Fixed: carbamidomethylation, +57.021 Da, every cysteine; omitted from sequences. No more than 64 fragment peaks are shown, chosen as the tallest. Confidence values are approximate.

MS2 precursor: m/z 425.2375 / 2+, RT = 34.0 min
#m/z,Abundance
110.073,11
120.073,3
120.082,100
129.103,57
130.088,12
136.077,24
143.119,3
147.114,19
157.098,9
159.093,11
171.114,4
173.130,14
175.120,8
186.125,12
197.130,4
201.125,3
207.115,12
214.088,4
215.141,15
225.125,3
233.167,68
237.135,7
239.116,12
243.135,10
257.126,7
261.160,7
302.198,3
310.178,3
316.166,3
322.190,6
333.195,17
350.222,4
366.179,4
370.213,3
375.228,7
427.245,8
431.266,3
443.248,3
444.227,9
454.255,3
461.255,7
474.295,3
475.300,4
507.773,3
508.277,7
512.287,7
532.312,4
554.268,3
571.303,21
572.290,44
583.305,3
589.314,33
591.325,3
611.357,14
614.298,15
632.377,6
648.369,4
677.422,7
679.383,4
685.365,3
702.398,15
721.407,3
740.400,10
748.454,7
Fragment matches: 147.114 y1, 333.195 y2, 461.255 y3, 589.314 y4, 702.398 y5, 261.160 b2, 129.103 y1-H2O, 130.088 y1-NH3, 316.166 y2-NH3, 444.227 y3-NH3, 571.303 y4-H2O, 572.290 y4-NH3, 233.167 a2, 257.126 int QQ, 370.213 int IQQ, 120.082 imm(F), 159.093 imm(W)
Rank 1: FIQQWK
Conf.: secure, 99%
PTMs: none; Mass error: +7.0 ppm; Matched intensity: 58%; Bonds covered: 5 of 5; Source protein: Peflin (PEF1, Q9UBV8); Position in protein: 182-187; Precursor neutral mass: 848.460 Da; Residues the ladder does not order: none

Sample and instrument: Source species: Homo sapiens. Digest: trypsin. Fragmentation technique: HCD.